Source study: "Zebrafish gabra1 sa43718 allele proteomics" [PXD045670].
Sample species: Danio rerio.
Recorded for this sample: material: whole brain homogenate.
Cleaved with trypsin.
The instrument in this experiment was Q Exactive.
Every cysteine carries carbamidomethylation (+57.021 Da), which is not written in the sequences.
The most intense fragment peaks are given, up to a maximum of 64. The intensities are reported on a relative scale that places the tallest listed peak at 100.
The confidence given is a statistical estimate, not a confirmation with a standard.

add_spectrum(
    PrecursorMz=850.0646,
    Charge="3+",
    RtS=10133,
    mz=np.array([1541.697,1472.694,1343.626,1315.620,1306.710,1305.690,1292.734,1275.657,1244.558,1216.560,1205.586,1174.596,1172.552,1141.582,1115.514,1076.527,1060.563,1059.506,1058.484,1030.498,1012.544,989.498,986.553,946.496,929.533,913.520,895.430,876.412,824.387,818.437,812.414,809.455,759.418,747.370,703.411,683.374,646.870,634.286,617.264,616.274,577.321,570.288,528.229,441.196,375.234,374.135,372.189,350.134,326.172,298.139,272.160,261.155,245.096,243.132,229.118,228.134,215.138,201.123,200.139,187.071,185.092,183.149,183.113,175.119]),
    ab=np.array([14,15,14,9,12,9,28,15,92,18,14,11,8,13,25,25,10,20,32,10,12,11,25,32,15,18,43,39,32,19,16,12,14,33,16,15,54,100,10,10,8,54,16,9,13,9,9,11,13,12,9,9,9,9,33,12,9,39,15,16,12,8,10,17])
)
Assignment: IREYFDAYGEVESIELPM(ox)ENK (0.90)
Modified residues: oxidation on M18; Molecular formula: C113H170N26O39S; Calculated mass: 2547.1839 Da; Precursor mass error: -4.7 ppm; Intensity explained: 61%; Cleavages seen: 12 of 20; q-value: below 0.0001; Species: Danio rerio; Measured neutral mass: 2547.172 Da
Matched peaks:
183.113: SI-H2O internal
187.071: DA internal
201.123: SI internal
215.138: IE-CO internal
229.118: EV internal
243.132: IE internal
245.096: PM(ox) internal
261.155: y2
350.134: DAY internal
372.189: y3-H2O
374.135: PM(ox)E internal
570.288: y5-CH4SO
616.274: y5-H2O
617.264: y5-NH3
634.286: y5
683.374: y6-CH4SO
747.370: y6
812.414: y7-CH4SO
824.387: b6
876.412: y7
895.430: b7
989.498: y8
1030.498: a8
1058.484: b8
1059.506: y9-NH3
1076.527: y9
1115.514: b9
1216.560: a10
1244.558: b10
1343.626: b11
1541.697: b13-H2O